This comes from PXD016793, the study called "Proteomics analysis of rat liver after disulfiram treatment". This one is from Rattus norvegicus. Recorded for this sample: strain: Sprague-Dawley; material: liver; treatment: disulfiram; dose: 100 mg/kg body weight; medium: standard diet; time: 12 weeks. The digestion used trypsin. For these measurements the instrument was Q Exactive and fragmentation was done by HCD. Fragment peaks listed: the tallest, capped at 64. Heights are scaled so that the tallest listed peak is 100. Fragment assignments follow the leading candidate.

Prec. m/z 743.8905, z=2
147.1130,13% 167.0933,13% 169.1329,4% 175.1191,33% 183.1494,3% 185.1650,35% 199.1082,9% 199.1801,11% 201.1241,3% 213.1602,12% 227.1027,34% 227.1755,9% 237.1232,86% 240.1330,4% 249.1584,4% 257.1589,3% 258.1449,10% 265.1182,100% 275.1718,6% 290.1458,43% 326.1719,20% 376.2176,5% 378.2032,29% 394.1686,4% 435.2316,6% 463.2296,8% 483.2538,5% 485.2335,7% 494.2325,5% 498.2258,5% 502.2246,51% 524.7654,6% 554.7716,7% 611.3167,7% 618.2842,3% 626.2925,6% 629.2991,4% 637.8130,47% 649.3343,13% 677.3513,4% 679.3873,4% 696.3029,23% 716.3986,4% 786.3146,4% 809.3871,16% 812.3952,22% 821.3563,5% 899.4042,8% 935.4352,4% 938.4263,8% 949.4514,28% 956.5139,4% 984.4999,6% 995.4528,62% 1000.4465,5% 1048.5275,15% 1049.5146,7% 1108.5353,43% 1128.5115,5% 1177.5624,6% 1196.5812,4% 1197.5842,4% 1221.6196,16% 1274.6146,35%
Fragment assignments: 147.1130 -> y1 +K, 275.1718 -> y2 +Q, 376.2176 -> y3 +T, 649.3343 -> y5 +C[+57.0215]L, 812.3952 -> y6 +Y, 949.4514 -> y7 +H, 1048.5275 -> y8 +V, 524.7654 -> y8++, 1177.5624 -> y9 +E, 1274.6146 -> y10 +P, 637.8130 -> y10++, 213.1602 -> b2 +VL, 257.1589 -> y2-H2O, 258.1449 -> y2-NH3, 629.2991 -> y10-NH3++, 185.1650 -> a2, 326.1719 -> int(PEV), 463.2296 -> int(PEVH), 626.2925 -> int(PEVHY)
Candidates:
* VLPEVHYC[+57.0215]LTQK 99%
Modified residues: carbamidomethylation on C8; Elemental formula: C67H107N17O19S; Mass error: +1.0 ppm; Protein match: Galactose-1-phosphate uridylyltransferase (Galt, P43424); Residues: 360-371; Species: Rattus norvegicus; Measured neutral mass: 1485.766 Da; Order not fixed by the main ion series: V1-L2, C8-L9